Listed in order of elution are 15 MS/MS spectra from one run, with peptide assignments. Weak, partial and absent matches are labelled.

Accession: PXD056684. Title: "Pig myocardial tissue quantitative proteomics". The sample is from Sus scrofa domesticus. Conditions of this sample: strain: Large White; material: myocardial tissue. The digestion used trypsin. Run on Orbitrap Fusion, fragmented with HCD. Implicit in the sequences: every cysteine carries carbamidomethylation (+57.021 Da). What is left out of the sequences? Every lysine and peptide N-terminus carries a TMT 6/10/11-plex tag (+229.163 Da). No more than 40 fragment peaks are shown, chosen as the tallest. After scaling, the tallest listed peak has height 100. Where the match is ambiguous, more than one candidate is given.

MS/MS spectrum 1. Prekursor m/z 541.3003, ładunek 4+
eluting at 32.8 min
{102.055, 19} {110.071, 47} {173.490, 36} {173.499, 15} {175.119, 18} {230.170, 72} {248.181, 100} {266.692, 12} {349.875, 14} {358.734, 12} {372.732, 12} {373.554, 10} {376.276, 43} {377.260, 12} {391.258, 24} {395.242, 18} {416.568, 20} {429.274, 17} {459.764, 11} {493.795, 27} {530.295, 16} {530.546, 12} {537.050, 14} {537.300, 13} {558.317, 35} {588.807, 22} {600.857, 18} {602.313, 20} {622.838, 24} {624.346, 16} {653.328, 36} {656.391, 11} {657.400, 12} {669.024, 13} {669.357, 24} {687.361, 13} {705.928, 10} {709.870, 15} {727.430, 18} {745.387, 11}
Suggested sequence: RVSTALEEEEQERK (0.99)
Matched peaks: {"imm(E)": 102.055, "tag ion": 230.170, "y2²⁺": 266.692, "b5²⁺": 372.732, "y1": 376.276, "y4²⁺": 395.242, "b6²⁺": 429.274, "y5²⁺": 459.764, "b7²⁺": 493.795, "precursor-NH3⁴⁺": 537.050, "precursor-NH3⁴⁺+i": 537.300, "b8²⁺": 558.317, "y7²⁺": 588.807, "b9²⁺": 622.838, "y8²⁺": 653.328, "b4-NH3": 656.391, "b10²⁺": 687.361, "y9²⁺": 709.870, "b5-NH3": 727.430, "y10²⁺": 745.387}

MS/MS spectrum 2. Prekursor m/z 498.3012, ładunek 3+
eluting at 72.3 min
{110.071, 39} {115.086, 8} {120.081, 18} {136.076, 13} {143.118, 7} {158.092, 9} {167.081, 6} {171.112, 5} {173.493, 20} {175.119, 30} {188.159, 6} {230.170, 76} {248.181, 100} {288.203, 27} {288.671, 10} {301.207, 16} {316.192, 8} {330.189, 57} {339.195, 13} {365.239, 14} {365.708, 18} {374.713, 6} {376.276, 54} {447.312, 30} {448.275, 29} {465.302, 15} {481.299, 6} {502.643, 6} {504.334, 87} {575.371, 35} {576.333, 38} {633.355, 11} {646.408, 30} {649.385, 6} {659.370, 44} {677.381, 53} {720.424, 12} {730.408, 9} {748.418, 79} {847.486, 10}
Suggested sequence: AFQTAVAAGAK (0.99)
Matched peaks: {"imm(F)": 120.081, "internal-AV-CO": 143.118, "internal-AV": 171.112, "tag ion": 230.170, "b1": 301.207, "y1": 376.276, "y2": 447.312, "b2": 448.275, "y3": 504.334, "y4": 575.371, "b3": 576.333, "y5": 646.408, "a4": 649.385, "b4-H2O": 659.370, "b4": 677.381, "a5": 720.424, "b5-H2O": 730.408, "b5": 748.418, "b6": 847.486}

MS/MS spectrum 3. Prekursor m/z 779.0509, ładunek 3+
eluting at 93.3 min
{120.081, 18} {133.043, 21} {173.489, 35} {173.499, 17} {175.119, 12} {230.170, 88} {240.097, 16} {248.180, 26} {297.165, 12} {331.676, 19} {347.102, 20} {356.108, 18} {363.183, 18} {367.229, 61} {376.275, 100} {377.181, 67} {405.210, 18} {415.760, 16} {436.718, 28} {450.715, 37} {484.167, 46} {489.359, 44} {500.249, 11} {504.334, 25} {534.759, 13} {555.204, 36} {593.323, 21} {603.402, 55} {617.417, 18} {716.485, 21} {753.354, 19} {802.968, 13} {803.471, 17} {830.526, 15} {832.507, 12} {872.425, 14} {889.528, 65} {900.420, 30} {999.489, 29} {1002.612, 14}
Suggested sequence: HPECFVCADCNLNLK (0.99)
Matched peaks: {"imm(F)": 120.081, "imm(C(cam))": 133.043, "tag ion": 230.170, "b3²⁺": 297.165, "internal-CAD": 347.102, "b1": 367.229, "y1": 376.275, "b4²⁺": 377.181, "b5²⁺": 450.715, "y2": 489.359, "b6²⁺": 500.249, "b3": 593.323, "y3": 603.402, "y4": 716.485, "b4": 753.354, "y5": 830.526, "a5": 872.425, "b5": 900.420, "b6": 999.489}

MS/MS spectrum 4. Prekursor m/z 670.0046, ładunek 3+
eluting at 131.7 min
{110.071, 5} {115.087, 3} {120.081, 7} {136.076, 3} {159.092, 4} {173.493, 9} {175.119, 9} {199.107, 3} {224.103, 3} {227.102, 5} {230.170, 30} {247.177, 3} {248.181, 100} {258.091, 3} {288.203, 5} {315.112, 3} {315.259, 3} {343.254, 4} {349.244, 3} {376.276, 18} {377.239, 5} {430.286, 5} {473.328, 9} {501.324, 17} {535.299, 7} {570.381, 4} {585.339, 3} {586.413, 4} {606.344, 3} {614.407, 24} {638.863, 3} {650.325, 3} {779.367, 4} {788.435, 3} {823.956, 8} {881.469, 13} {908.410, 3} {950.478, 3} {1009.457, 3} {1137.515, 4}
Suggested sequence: LSALPCGATEEDFVNR (0.99)
Matched peaks: {"imm(F)": 120.081, "y1": 175.119, "tag ion": 230.170, "internal-PCG": 315.112, "a1": 315.259, "b1": 343.254, "b2": 430.286, "a3": 473.328, "b3": 501.324, "y4": 535.299, "a4": 586.413, "b4": 614.407, "y5": 650.325, "y6": 779.367, "y7": 908.410, "y8": 1009.457, "y10": 1137.515}

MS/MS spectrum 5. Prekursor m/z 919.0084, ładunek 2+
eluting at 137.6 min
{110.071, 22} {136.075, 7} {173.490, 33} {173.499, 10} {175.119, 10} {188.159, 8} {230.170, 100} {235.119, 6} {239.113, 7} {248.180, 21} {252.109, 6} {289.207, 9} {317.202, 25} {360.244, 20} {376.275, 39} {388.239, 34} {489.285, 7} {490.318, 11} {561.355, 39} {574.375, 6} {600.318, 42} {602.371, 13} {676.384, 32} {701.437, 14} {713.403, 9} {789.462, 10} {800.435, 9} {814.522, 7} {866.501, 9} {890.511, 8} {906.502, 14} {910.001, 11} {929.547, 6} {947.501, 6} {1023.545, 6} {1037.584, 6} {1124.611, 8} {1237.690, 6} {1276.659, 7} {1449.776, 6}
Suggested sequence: SAPDISFTIDANK (0.99)
Matched peaks: {"tag ion": 230.170, "a1": 289.207, "b1": 317.202, "a2": 360.244, "y1": 376.275, "b2": 388.239, "y2": 490.318, "y3": 561.355, "b4": 600.318, "y4": 676.384, "b5": 713.403, "y5": 789.462, "b6": 800.435, "y6": 890.511, "precursor-H2O²⁺": 910.001, "b7": 947.501, "y7": 1037.584, "y8": 1124.611, "y9": 1237.690, "b10": 1276.659, "y11": 1449.776}

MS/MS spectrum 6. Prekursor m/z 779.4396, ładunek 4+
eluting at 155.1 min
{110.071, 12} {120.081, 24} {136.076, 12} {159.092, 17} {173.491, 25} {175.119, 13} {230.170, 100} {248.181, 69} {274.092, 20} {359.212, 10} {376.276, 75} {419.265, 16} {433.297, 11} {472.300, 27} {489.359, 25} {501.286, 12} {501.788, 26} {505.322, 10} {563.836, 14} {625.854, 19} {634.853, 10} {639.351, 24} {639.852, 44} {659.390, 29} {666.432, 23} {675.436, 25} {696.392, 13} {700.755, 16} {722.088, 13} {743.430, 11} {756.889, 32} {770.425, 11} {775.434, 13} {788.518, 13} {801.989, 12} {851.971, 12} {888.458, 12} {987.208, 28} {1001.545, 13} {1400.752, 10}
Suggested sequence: KYSPGYNEDVGDKWIWLK (0.90)
Matched peaks: {"imm(Y)": 136.076, "imm(W)": 159.092, "tag ion": 230.170, "y1": 376.276, "b3²⁺": 419.265, "y2": 489.359, "b7-H2O²⁺": 625.854, "b7²⁺": 634.853, "y6²⁺": 666.432, "y3": 675.436, "b9²⁺": 756.889, "y4": 788.518, "y9²⁺": 801.989}

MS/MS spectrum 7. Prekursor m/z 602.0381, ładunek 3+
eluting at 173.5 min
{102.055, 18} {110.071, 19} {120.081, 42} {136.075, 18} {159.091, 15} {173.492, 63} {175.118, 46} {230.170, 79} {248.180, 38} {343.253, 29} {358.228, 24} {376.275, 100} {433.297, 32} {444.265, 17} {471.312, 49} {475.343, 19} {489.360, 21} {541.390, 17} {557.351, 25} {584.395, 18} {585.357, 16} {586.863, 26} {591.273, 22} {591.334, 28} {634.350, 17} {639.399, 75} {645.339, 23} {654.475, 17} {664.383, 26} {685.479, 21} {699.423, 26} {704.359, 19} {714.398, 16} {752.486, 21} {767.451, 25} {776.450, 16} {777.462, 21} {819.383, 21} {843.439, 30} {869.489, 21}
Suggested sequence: QLPALTALQTLHLR (0.90)
Matched peaks: {"imm(H)": 110.071, "y1": 175.118, "tag ion": 230.170, "b1": 358.228, "b2": 471.312, "b4": 639.399, "b5": 752.486, "y6": 767.451}

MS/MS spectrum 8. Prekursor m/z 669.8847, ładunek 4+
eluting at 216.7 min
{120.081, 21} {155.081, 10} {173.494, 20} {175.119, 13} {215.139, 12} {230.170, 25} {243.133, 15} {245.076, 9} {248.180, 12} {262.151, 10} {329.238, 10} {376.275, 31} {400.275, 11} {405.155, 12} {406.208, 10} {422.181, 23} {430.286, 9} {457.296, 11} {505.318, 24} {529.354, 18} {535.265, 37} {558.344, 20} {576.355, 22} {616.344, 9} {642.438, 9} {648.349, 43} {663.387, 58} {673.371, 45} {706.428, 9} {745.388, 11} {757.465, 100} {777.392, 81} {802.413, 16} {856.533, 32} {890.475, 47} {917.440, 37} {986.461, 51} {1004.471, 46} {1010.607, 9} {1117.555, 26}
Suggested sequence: VTVLDVPGPPGPIEISNVSAEK (0.99)
Matched peaks: {"tag ion": 230.170, "b1": 329.238, "y1": 376.275, "internal-PGPPG": 406.208, "b2": 430.286, "y2": 505.318, "b3": 529.354, "y3-H2O": 558.344, "y3": 576.355, "b4": 642.438, "y4": 663.387, "b5": 757.465, "b6": 856.533, "b8": 1010.607}
Likely co-fragmented peptide: GLGTDEDSLIEIICSR, charge 3, m/z 669.68; its peaks: y1 175.119, y2 262.151, b2 400.275, y3 422.181, b3 457.296, y4 535.265, y5 648.349, b5 673.371, y6 777.392, b6 802.413, y7 890.475, b7 917.440, b8 1004.471, b9 1117.555

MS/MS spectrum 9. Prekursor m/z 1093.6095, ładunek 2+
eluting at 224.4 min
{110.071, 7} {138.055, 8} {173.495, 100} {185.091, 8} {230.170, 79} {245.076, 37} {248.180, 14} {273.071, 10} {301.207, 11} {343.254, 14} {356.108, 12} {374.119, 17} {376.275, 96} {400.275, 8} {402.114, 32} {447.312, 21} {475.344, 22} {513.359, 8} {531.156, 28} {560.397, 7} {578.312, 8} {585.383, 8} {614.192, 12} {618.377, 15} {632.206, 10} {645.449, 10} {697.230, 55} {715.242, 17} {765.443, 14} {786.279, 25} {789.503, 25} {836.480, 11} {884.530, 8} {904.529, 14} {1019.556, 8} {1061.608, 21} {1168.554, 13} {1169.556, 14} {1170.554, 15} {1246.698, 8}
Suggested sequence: LLEALDEM(+15.99)LTHDIAK (0.90)
Matched peaks: {"imm(H)": 110.071, "tag ion": 230.170, "b1": 343.254, "y1": 376.275, "y2": 447.312, "y3": 560.397, "b3": 585.383, "b6": 884.530, "precursor-CH4SO²⁺": 1061.608}

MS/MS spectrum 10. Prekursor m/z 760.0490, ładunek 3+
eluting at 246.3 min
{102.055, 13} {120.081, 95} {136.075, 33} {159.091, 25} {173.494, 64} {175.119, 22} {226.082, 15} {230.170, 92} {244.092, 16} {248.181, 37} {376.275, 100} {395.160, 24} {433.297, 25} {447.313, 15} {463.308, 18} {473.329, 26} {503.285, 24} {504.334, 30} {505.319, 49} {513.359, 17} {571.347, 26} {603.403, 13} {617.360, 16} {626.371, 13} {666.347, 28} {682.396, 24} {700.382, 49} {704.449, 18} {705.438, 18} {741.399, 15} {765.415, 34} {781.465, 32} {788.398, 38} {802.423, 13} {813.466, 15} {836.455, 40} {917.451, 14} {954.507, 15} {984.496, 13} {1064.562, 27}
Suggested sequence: NLQDLQNEIDQM(+15.99)MTALR (0.35) or NLQDLQNEIDQMM(+15.99)TALR (0.25) or none of these (0.40)
Matched peaks (first sequence): {"imm(E)": 102.055, "y1": 175.119, "tag ion": 230.170, "b4": 700.382, "y7-CH4SO": 802.423, "b5": 813.466, "y8-CH4SO": 917.451}

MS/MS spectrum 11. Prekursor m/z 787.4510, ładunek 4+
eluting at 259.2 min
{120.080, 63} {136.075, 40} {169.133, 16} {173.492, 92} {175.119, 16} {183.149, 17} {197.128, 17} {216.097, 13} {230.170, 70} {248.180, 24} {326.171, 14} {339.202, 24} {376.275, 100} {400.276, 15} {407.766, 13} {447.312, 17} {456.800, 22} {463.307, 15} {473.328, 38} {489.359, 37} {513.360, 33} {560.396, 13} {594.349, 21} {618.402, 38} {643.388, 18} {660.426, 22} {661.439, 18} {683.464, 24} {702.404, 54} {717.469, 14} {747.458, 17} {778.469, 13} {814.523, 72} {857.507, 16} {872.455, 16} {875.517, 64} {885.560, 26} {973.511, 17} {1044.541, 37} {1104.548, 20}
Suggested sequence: GILFSQPLQITNTQQSYIAPVELK (0.90)
Matched peaks: {"imm(F)": 120.080, "imm(Y)": 136.075, "internal-PV-CO": 169.133, "internal-PV": 197.128, "internal-SQ": 216.097, "tag ion": 230.170, "internal-PVE": 326.171, "internal-QPL": 339.202, "y1": 376.275, "b2": 400.276, "y5²⁺": 407.766, "y2": 489.359, "b3": 513.360, "y3": 618.402, "b4": 660.426, "y4": 717.469, "b5": 747.458, "y5": 814.523, "b6-H2O": 857.507, "b6": 875.517, "y6": 885.560}
Likely co-fragmented peptide: MLLDPMGGIVMTNDGNAILR, charge 3, m/z 787.42; its peaks: y1 175.119, y6 643.388, b4 702.404, y8 872.455, y9 973.511, b8 1044.541, y10 1104.548

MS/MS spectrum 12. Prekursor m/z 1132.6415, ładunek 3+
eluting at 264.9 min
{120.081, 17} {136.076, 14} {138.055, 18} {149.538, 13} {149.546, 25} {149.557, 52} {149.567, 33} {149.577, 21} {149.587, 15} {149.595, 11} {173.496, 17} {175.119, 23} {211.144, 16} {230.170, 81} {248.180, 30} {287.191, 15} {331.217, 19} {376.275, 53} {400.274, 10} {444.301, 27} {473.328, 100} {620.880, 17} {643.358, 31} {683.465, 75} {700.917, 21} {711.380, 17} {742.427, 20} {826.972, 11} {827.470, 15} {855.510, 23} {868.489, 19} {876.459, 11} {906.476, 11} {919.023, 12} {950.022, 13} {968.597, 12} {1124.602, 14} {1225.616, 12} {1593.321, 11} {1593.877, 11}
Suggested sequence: TIPYSDKLFEM(+15.99)VLGSPPYTVPLPK (0.90)
Matched peaks: {"imm(F)": 120.081, "imm(Y)": 136.076, "tag ion": 230.170, "b1": 331.217, "y1": 376.275, "b2": 444.301, "y2": 473.328, "y9²⁺": 620.880, "y4": 683.465, "b10²⁺": 826.972, "b10²⁺+i": 827.470, "b6": 906.476, "b12²⁺": 950.022}

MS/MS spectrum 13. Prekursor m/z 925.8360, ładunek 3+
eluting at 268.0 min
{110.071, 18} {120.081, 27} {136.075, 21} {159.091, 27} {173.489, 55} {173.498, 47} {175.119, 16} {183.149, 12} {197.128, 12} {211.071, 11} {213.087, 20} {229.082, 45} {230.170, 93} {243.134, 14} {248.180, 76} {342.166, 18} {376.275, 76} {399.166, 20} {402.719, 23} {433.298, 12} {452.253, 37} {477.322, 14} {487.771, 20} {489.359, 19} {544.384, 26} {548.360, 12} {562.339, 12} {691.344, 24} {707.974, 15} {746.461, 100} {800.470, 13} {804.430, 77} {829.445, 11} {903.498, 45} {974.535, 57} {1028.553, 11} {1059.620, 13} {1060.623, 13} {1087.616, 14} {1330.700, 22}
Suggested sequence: TSESGLVALTASVPDWWPTATK (0.90)
Matched peaks: {"imm(W)": 159.091, "tag ion": 230.170, "y1": 376.275, "internal-PDW": 399.166, "y2": 477.322, "y3": 548.360, "b5": 691.344, "y5": 746.461, "b6": 804.430, "b7": 903.498, "b8": 974.535, "a9": 1059.620, "a9+i": 1060.623, "b9": 1087.616, "y9": 1330.700}

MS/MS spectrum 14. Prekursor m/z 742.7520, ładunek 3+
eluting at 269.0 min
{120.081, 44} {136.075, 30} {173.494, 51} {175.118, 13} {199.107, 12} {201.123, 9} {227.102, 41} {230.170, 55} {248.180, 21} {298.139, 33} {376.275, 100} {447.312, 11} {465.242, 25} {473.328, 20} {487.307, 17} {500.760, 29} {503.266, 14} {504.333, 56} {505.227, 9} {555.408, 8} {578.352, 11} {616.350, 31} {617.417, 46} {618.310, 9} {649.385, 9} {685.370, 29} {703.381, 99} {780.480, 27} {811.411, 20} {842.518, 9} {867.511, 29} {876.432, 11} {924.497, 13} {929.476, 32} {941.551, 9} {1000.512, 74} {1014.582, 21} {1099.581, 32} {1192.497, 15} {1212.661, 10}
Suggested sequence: SGELSPEAVLFSYLQK (0.99)
Matched peaks: {"imm(F)": 120.081, "imm(Y)": 136.075, "internal-PE-CO": 199.107, "internal-LS": 201.123, "internal-PE": 227.102, "tag ion": 230.170, "internal-PEA": 298.139, "y1": 376.275, "y2-NH3": 487.307, "b3": 503.266, "y2": 504.333, "b4": 616.350, "y3": 617.417, "y9²⁺": 649.385, "b5-H2O": 685.370, "b5": 703.381, "y4": 780.480, "y5": 867.511, "b7": 929.476, "b8": 1000.512, "y6": 1014.582, "b9": 1099.581, "b10": 1212.661}
Likely co-fragmented peptide: CDLSNEEDILSMFSAIR, charge 3, m/z 743.69; its peaks: y1 175.118, b2 505.227, b3 618.310, y7 811.411, y8 924.497, b8 1192.497

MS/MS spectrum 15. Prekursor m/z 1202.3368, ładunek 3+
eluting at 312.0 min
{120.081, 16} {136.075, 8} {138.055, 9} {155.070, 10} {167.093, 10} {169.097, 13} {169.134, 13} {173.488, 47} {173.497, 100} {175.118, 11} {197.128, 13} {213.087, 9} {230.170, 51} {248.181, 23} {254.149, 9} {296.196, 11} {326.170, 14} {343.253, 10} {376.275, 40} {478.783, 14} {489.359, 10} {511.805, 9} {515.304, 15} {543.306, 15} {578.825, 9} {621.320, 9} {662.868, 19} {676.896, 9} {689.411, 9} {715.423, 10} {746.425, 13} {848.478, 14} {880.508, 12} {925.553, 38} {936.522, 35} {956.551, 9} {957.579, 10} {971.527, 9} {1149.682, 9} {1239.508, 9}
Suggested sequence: VVSSSGPLEASVLVTIEASGSGTVLVPAAGGTPPIR (0.60) or none of these (0.40)
Matched peaks: {"y1": 175.118, "tag ion": 230.170, "b5": 689.411, "b6": 746.425, "y10": 936.522, "b8": 956.551}